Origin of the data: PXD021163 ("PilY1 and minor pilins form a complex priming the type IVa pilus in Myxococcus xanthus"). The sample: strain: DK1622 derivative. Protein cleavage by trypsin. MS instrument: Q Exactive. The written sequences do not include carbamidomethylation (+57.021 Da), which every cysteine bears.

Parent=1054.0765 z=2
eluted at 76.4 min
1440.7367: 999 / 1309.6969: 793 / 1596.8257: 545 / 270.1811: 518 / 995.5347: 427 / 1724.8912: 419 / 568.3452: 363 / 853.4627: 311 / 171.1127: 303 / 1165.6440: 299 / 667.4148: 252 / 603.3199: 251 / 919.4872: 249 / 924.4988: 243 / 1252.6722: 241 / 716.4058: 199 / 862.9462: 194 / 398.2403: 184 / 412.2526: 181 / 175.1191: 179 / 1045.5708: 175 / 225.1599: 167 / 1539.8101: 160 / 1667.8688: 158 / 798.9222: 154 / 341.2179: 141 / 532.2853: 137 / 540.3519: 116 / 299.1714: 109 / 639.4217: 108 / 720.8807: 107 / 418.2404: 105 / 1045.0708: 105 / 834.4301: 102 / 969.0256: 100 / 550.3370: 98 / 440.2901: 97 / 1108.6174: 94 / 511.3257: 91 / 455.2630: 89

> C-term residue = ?
It is arginine (R).

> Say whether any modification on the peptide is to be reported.
Modifications to report: none.

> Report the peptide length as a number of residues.
The peptide is 23 residues long.

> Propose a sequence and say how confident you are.
VAVLGAGVMGSGIAAHLANSGVR
How sure: 99%

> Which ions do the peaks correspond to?
175.12 y1, 418.24 y4, 532.29 y5, 603.32 y6, 716.41 y7, 853.46 y8, 924.50 y9, 995.53 y10, 1108.62 y11, 1165.64 y12, 1252.67 y13, 1309.70 y14, 1440.74 y15, 720.88 y15^2, 1539.81 y16, 1596.83 y17, 798.92 y17^2, 1667.87 y18, 834.43 y18^2, 1724.89 y19, 862.95 y19^2, 919.49 y20^2, 969.03 y21^2, 171.11 b2, 270.18 b3, 440.29 b5, 511.33 b6, 568.35 b7, 667.41 b8, 550.34 b7-18, 540.35 a7, 639.42 a8, 1045.07 precursor-18^2, 1045.57 precursor-17^2, 299.17 int(LAN), 341.22 int(AVLG)

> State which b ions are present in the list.
b2, b3, b5, b6, b7 and b8.

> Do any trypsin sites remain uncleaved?
Missed sites: 0.